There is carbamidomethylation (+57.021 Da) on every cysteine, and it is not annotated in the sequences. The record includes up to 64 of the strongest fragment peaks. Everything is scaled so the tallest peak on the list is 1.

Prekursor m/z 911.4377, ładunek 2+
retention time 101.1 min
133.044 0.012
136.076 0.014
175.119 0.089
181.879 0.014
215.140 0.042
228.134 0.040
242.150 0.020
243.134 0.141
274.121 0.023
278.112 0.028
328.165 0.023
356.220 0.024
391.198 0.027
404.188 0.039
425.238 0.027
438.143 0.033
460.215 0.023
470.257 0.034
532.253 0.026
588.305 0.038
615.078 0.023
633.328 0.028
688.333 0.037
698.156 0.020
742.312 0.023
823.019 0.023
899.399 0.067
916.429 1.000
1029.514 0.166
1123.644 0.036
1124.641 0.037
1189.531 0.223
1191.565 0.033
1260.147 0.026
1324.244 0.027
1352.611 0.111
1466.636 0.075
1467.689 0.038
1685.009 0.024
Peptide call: LELNYCIPMGVQGGDR, near certain, 99%
Calculated monoisotopic mass: 1820.8549 Da | Intensity explained: 85% | Order not shown by the fragments: L1-E2, P8-M9, G13-D15
Ion assignments: 133.044 = imm(C(cam)) | 136.076 = imm(Y) | 175.119 = y1+ | 215.140 = a2+ | 228.134 = int(LN) | 243.134 = b2+ | 274.121 = int(CI) | 278.112 = int(NY) | 356.220 = b3+ | 391.198 = int(LNY) | 404.188 = y4+ | 438.143 = int(NYC) | 470.257 = b4+ | 532.253 = y5+ | 633.328 = b5+ | 688.333 = y7+ | 899.399 = y9-NH3+ | 916.429 = y9+ | 1029.514 = y10+ | 1189.531 = y11+ | 1191.565 = b10+ | 1352.611 = y12+ | 1466.636 = y13+

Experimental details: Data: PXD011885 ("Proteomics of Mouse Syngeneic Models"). The sample was obtained from Mus musculus. Ten commonly used mouse syngeneic tumor models were characterised by proteomics, alongside genomics and transcriptomics, to compare them with human tumors for immuno-oncology model selection. Cells grown in vitro and tumors grown in immunocompetent strain-matched mice were split into membrane-enriched and soluble fractions. These runs are membrane fractions, one per model. Sample details: strain: LLCsr; tumor type: lung cancer; extract: membrane-enriched fraction. Proteins were digested with trypsin. MS/MS on Q Exactive, fragmentation by HCD.